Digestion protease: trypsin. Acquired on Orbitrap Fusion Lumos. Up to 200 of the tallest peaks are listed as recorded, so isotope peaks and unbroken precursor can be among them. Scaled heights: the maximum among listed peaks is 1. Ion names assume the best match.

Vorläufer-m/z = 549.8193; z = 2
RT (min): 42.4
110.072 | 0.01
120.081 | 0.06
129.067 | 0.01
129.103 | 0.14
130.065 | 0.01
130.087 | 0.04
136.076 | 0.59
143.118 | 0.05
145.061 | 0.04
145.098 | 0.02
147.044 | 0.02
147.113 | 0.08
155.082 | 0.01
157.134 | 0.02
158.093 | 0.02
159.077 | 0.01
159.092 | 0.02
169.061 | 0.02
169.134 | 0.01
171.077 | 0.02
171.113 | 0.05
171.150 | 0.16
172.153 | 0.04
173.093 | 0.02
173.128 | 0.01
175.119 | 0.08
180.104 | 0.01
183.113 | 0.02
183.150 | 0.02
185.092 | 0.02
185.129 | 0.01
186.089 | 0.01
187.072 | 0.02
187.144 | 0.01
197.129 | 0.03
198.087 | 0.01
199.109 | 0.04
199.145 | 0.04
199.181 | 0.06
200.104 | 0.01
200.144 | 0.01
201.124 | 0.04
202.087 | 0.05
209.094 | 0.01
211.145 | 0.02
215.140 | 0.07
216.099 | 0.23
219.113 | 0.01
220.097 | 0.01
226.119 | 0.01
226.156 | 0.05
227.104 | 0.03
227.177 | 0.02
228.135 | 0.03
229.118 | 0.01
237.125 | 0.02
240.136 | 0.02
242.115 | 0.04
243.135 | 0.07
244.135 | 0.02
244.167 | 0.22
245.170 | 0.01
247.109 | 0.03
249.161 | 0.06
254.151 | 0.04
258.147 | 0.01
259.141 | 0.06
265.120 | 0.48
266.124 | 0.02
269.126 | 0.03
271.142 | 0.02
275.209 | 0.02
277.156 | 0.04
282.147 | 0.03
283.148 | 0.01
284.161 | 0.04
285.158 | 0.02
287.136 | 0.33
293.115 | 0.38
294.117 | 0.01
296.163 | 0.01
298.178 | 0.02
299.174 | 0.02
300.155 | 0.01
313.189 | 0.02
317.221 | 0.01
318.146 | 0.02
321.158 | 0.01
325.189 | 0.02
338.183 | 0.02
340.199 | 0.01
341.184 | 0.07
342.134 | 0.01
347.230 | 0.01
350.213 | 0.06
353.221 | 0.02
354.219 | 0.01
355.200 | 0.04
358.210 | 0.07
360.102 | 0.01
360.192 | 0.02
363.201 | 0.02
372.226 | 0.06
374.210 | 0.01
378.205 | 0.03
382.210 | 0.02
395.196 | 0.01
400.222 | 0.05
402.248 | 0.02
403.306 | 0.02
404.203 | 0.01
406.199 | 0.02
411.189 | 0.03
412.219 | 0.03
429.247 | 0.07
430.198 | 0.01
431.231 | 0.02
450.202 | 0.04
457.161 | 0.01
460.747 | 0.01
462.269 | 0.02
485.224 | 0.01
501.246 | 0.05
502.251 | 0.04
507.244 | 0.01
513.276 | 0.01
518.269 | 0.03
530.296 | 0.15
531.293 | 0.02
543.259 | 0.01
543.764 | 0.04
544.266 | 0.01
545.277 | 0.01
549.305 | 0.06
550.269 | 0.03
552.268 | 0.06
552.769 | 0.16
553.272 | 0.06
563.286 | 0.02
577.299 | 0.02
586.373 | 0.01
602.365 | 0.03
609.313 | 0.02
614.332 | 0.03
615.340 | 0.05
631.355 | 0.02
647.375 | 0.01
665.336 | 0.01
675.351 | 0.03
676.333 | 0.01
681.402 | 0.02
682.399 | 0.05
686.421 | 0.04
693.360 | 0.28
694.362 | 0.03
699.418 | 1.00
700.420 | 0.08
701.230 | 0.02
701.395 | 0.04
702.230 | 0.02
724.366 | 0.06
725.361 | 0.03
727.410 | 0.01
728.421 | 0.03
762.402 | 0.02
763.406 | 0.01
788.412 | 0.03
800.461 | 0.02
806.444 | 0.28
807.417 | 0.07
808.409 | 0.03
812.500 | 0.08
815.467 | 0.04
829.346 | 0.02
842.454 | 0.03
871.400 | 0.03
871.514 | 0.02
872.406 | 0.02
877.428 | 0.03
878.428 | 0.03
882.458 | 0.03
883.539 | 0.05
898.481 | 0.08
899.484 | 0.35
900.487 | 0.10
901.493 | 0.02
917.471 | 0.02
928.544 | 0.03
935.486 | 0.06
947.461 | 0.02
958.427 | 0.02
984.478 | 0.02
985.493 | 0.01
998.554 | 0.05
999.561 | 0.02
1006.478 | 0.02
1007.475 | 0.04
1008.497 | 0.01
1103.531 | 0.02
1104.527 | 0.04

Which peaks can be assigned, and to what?
175.119 → y1 +R
402.248 → y3 +LN
602.365 → y5 +SI
699.418 → y6 +P
350.213 → y6++
812.500 → y7 +I
883.539 → y8 +A
145.061 → b2 +SG
216.099 → b3 +A
287.136 → b4 +A
400.222 → b5 +I
158.093 → y1-NH3
681.402 → y6-H2O
198.087 → b3-H2O
269.126 → b4-H2O
382.210 → b5-H2O
259.141 → a4
372.226 → a5
200.104 → internal-GAA
298.178 → internal-IPS
313.189 → internal-GAAI
353.221 → internal-AAIP
700.420 → y6 isotope

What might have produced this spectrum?
SGAAIPSILNR
Match probability: 0.99
Probable second peptide in the scan: EGLELPEDEDDKKK, charge 3, m/z 548.94; its peaks: y1 147.113, b2 187.072, y2 275.209, b3 300.155, y3 403.306, y6 762.402, y7 877.428, y8 1006.478, y9 1103.531